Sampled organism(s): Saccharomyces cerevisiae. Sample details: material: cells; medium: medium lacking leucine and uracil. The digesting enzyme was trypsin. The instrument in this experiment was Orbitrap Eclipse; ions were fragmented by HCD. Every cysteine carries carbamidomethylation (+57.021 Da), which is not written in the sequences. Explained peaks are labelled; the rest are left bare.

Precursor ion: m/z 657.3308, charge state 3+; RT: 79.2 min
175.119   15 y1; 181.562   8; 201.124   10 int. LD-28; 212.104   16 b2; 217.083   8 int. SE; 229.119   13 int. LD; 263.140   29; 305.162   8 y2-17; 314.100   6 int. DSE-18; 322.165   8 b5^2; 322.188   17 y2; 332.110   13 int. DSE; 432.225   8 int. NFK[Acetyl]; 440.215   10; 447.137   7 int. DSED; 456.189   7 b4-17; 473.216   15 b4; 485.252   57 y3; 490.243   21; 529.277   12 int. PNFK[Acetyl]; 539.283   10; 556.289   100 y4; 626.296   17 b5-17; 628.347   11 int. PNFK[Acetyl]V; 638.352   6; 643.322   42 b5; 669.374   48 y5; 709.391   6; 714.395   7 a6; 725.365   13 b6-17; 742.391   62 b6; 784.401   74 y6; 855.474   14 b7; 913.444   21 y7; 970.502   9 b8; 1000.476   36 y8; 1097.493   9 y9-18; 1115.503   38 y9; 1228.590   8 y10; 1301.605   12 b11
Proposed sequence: NPNFK[Acetyl]VLDSEDLAYFR
Confidence: confident
Mods: acetylation on K5
Monoisotopic mass: 1968.9581 Da
Mass error: +6.3 ppm
Share of listed intensity explained: 89%
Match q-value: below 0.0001
Residues the ladder does not order: N1-P2, N3-F4